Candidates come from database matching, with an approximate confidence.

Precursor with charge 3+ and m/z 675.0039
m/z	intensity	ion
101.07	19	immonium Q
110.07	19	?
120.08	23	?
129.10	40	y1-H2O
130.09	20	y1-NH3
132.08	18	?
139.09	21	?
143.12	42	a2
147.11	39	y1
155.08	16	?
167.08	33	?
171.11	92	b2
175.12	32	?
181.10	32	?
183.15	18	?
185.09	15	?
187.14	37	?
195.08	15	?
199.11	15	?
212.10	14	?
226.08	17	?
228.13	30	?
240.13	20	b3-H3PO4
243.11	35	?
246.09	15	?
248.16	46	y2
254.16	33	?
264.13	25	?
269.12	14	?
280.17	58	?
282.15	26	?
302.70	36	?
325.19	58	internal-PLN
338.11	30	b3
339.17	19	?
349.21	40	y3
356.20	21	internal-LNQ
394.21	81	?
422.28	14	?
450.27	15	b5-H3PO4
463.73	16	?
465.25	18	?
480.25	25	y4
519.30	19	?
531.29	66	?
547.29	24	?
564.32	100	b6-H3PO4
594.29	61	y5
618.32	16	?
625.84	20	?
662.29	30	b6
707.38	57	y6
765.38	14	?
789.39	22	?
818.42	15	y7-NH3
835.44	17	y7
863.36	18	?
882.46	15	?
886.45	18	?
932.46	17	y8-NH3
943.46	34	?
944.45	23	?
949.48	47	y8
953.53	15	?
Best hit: VAS[Phospho]PLNPTTLNQLNMTTK 0.99
Modified residues: phosphorylation on S3
Formula: C83H144N23O31PS
Monoisotopic mass: 2021.9857 Da
Mass error: +2.1 ppm
Bonds covered: 11 of 17
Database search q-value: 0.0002
Source protein: UBA/TS-N domain-containing protein (NCU03622, Q1K7R1)
Taxon: Neurospora crassa
Observed mass: 2021.990 Da
Order taken from the database: V1-A2, P4-N6, P7-L10

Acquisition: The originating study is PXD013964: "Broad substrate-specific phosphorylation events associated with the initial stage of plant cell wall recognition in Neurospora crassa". Organism of origin: Neurospora crassa. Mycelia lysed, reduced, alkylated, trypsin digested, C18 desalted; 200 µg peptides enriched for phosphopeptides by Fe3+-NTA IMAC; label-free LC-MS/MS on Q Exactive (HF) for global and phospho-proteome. The sample: strain: FGSC 2489; genotype: wild type; medium: Vogel's salts, pre-grown on 2% sucrose; treatment: cellobiose; dose: 0.5%; time: 2 minute; extract: IMAC phosphopeptide enrichment. Digestion enzyme: trypsin.